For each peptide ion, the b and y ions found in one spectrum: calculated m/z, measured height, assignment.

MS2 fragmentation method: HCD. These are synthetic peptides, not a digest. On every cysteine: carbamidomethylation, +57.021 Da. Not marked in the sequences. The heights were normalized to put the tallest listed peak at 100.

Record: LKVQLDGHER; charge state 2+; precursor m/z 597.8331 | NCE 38
175.119	35.2 y1
242.186	38.2 b2
304.162	7.6 y2
341.255	29.6 b3
441.220	3.7 y3
477.244	2.6 y8++
498.242	99.3 y4
541.291	17.0 y9++
613.269	36.0 y5
726.353	58.0 y6
854.411	72.3 y7
953.480	100.0 y8

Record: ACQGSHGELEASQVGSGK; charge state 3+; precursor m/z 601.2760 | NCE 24
204.134	13.9 y2
232.075	76.0 b2
348.188	26.4 y4
447.256	21.2 y5
470.701	21.8 b9++
535.222	56.3 b10++
570.741	57.0 b11++
662.347	47.6 y7
721.847	44.9 y15++
733.384	75.7 y8
785.876	100.0 y16++
862.427	32.5 y9
865.892	21.2 y17++

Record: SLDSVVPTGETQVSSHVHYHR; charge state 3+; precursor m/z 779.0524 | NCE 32
175.119	14.2 y1
201.123	18.4 b2
312.178	7.8 y2
316.150	13.0 b3
403.182	9.8 b4
475.241	11.1 y3
502.251	5.7 b5
601.319	4.6 b6
612.300	17.9 y4
675.837	7.8 y11++
711.369	6.9 y5
740.358	4.1 y12++
768.869	10.3 y13++
819.393	9.8 y14++
848.427	5.6 y6
867.919	100.0 y15++
917.453	40.5 y16++
935.459	7.4 y7
966.987	4.5 y17++
1010.503	4.1 y18++
1022.492	15.8 y8
1068.017	10.6 y19++
1121.560	9.0 y9
1249.619	3.7 y10
1350.666	5.8 y11
1734.831	3.2 y15

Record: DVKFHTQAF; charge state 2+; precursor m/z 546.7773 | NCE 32
166.086	100.0 y1
215.103	19.3 b2
237.123	27.1 y2
314.166	2.7 b5++
343.198	3.6 b3
364.690	12.3 b6++
365.182	4.4 y3
428.719	22.0 b7++
439.730	16.5 y7++
466.230	4.1 y4
489.264	15.3 y8++
490.266	9.9 b4
603.289	13.8 y5
627.325	18.3 b5
728.373	14.7 b6
750.357	15.3 y6
856.431	9.8 b7
878.452	33.5 y7
927.468	6.3 b8

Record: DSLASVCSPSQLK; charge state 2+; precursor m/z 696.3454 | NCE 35
147.113	22.1 y1
203.066	35.1 b2
260.197	17.1 y2
316.150	51.4 b3
387.187	23.3 b4
388.255	10.6 y3
410.205	7.6 y7++
459.739	1.4 y8++
474.219	7.9 b5
475.287	10.5 y4
572.340	97.1 y5
659.372	56.3 y6
819.403	100.0 y7
918.471	35.5 y8
1005.503	80.7 y9
1076.541	45.6 y10
1189.625	1.6 y11

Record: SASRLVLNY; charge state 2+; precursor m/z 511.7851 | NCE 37
159.076	13.6 b2
182.081	48.1 y1
201.608	0.5 b4++
246.108	1.3 b3
258.150	3.2 b5++
296.124	16.2 y2
307.685	2.9 b6++
402.210	33.5 b4
409.208	1.1 y3
515.294	37.8 b5
614.362	100.0 b6
727.446	62.5 b7
777.462	0.9 y6
841.489	49.9 b8
864.494	13.8 y7
935.531	1.2 y8

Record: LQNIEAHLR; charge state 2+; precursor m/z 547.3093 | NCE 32
175.119	14.2 y1
242.150	41.6 b2
248.653	0.9 y4++
288.203	6.7 y2
356.193	20.6 b3
369.716	1.4 y6++
425.262	11.8 y3
426.738	4.1 y7++
469.277	1.9 b4
490.767	5.6 y8++
496.299	25.7 y4
625.342	50.3 y5
738.426	26.1 y6
806.416	1.1 b7
852.469	100.0 y7
980.527	4.2 y8

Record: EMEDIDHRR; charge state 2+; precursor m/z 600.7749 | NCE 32
175.119	96.6 y1
261.090	13.7 b2
348.699	98.4 y5++
406.212	23.1 y6++
468.279	100.0 y3
536.254	17.2 y8++
733.271	14.6 b6
1026.431	15.3 b8